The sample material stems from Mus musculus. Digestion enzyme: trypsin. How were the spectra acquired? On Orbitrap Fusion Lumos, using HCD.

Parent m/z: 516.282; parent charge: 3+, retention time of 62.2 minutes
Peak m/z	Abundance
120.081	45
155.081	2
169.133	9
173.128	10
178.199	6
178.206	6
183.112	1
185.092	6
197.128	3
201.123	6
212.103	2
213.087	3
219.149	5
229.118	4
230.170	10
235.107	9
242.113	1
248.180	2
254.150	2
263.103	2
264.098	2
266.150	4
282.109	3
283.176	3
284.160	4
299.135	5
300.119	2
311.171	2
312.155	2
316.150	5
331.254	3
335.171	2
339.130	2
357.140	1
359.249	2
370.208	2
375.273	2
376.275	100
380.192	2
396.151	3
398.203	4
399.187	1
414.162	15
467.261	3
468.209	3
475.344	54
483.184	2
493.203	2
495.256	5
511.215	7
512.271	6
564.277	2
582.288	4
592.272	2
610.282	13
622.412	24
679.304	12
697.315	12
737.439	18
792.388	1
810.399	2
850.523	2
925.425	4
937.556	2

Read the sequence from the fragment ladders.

The precursor, m/z 516.282 with charge state 3+, has neutral mass 1545.824 Da.

y ladder from the C-terminus, baseline water + proton = 19.018:
y1 376.275: +357.257 = K(+229.16)
y2 475.344: +99.069 = V
y3 622.412: +147.068 = F
y4 737.439: +115.027 = D
y5 850.523: +113.084 = L/I
y6 937.556: +87.033 = S
Spacing between the final y ion and MH+: 609.28 = a gap (residues unknown)

Take a proton (1.007) as the start and read the b series from the N-terminus:
b2 213.087: +212.080 = a mass that would fit D + P
b3 300.119: +87.032 = S
b4 357.140: +57.021 = G
b5 414.162: +57.022 = G
b6 511.215: +97.053 = P
b7 610.282: +99.067 = V
b8 697.315: +87.033 = S
b9 810.399: +113.084 = L/I
b10 925.425: +115.026 = D
From the last b ion to the whole peptide (MH+, less water): 603.40 = a gap (residues unknown)

These steps get as far as (212.080 Da)SGGPVSLDFVK(tmt), leaving the gaps open. Read L as L or I.

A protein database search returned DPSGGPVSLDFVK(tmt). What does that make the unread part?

212.080: DP, 212.080 by calculation
Total: 1545.824 Da calculated, 1545.824 Da from the precursor.

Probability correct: 99%
Fragment matches: imm. F 120.081 | GP internal 155.081 | PV-CO internal 169.133 | SL-CO internal 173.128 | SL-H2O internal 183.112 | a2 185.092 | PV internal 197.128 | SL internal 201.123 | GGP internal 212.103 | b2 213.087 | LD internal 229.118 | tag ion 230.170 | DF-CO internal 235.107 | PSG internal 242.113 | GPV internal 254.150 | DF internal 263.103 | PVS-H2O internal 266.150 | b3-H2O 282.109 | PVS internal 284.160 | PSGG internal 299.135 | b3 300.119 | GGPV internal 311.171 | SLD internal 316.150 | b4-H2O 339.130 | b4 357.140 | y1-NH3 359.249 | y1 376.275 | b5-H2O 396.151 | b5 414.162 | y2 475.344 | b6-H2O 493.203 | PSGGPV internal 495.256 | b6 511.215 | PVSLD internal 512.271 | a7 582.288 | b7-H2O 592.272 | b7 610.282 | y3 622.412 | b8-H2O 679.304 | b8 697.315 | y4 737.439 | b9-H2O 792.388 | b9 810.399 | y5 850.523 | b10 925.425 | y6 937.556